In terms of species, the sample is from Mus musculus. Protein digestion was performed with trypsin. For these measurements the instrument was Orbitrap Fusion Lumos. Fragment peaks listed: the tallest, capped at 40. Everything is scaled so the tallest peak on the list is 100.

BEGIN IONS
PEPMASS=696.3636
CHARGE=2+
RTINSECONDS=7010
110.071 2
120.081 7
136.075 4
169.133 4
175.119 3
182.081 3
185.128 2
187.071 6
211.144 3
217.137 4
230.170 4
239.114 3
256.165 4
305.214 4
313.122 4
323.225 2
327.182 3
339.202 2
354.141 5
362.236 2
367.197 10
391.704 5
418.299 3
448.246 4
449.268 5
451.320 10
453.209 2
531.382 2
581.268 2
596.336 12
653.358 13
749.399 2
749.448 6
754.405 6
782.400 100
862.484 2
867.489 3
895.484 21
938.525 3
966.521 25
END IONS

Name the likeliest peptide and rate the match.
[TMTpro]-GSFGELALMY (0.99)

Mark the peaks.
182.08 (y1); 313.12 (y2); 362.24 (b1); 449.27 (b2); 596.34 (b3); 653.36 (b4); 782.40 (b5); 895.48 (b6); 966.52 (b7); 754.41 (a5); 867.49 (a6); 938.53 (a7); 185.13 (LA internal); 187.07 (GE internal); 120.08 (immonium F); 136.08 (immonium Y); 305.21 (whole tag)

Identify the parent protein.
cAMP-dependent protein kinase type II-alpha regulatory subunit (Prkar2a, P12367), residues 201 to 210 (not unique: other genes encoding it, 1).

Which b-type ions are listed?
b1, b2, b3, b4, b5, b6 and b7.